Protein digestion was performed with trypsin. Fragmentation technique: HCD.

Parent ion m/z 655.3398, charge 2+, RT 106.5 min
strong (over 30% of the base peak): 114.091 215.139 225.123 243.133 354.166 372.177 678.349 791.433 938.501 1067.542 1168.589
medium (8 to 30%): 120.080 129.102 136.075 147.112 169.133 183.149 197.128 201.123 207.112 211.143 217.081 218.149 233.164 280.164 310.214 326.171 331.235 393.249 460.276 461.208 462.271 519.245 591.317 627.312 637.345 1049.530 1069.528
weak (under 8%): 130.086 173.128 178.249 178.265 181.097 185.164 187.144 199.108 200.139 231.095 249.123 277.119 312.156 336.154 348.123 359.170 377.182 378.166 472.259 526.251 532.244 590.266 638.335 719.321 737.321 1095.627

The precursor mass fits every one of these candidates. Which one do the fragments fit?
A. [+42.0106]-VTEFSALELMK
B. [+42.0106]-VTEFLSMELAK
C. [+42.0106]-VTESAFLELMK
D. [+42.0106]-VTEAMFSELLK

B. Matched ions (b and y): 8 for A, 13 for B, 6 for C and 6 for D.

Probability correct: 85%
Annotation: [(114.091, "a1"), (120.080, "imm F"), (129.102, "y1-H2O"), (130.086, "y1-NH3"), (147.112, "y1"), (200.139, "y2-H2O"), (201.123, "y2-NH3"), (215.139, "a2"), (218.149, "y2"), (225.123, "b2-H2O"), (243.133, "b2"), (249.123, "EF-CO internal"), (277.119, "EF internal"), (331.235, "y3"), (348.123, "SME internal"), (354.166, "b3-H2O"), (372.177, "b3"), (378.166, "TEF internal"), (460.276, "y4"), (461.208, "LSME internal"), (519.245, "b4"), (591.317, "y5"), (678.349, "y6"), (791.433, "y7"), (938.501, "y8"), (1049.530, "y9-H2O"), (1067.542, "y9"), (1168.589, "y10")]